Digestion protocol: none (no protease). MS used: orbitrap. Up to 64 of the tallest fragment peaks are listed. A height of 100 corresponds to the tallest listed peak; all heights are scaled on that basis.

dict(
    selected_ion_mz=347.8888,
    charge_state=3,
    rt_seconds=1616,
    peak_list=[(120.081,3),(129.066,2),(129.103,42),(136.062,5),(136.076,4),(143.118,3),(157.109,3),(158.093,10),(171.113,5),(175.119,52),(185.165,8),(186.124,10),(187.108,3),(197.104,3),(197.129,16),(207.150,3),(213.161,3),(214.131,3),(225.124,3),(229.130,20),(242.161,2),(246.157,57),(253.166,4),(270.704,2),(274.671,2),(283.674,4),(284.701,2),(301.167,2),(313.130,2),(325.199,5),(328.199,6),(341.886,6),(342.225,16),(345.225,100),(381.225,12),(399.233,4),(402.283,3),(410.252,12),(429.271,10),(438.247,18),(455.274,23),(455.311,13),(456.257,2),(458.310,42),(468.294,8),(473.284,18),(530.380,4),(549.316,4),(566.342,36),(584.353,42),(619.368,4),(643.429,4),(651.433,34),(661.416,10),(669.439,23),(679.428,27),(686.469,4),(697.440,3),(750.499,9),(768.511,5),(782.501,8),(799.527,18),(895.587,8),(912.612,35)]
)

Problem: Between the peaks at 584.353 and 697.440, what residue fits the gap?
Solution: Gap 113.087: leucine or isoleucine (L/I), residue mass 113.084.

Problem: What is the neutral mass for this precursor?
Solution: 1040.645 Da, calculated as (m/z − 1.00728) × 3.

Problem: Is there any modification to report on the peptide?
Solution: No reportable modification.

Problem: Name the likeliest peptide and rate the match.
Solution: ELRGKLVAR - 99%

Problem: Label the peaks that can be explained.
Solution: 143.118 VA-CO internal | 157.109 y1-H2O | 158.093 y1-NH3 | 171.113 VA internal | 175.119 y1 | 185.165 LV-CO internal | 186.124 GK internal | 213.161 LV internal | 214.131 RG internal | 225.124 b2-H2O | 229.130 y2-NH3 | 246.157 y2 | 283.674 b5-H2O²⁺ | 328.199 y3-NH3 | 341.886 precursor-H2O³⁺ | 342.225 RGK internal | 345.225 y3 | 381.225 b3-H2O | 399.233 b3 | 438.247 b4-H2O | 455.311 LRGK internal | 456.257 b4 | 458.310 y4 | 566.342 b5-H2O | 584.353 b5 | 643.429 y6 | 669.439 a6 | 679.428 b6-H2O | 697.440 b6 | 782.501 y7-NH3 | 799.527 y7 | 895.587 y8-NH3 | 912.612 y8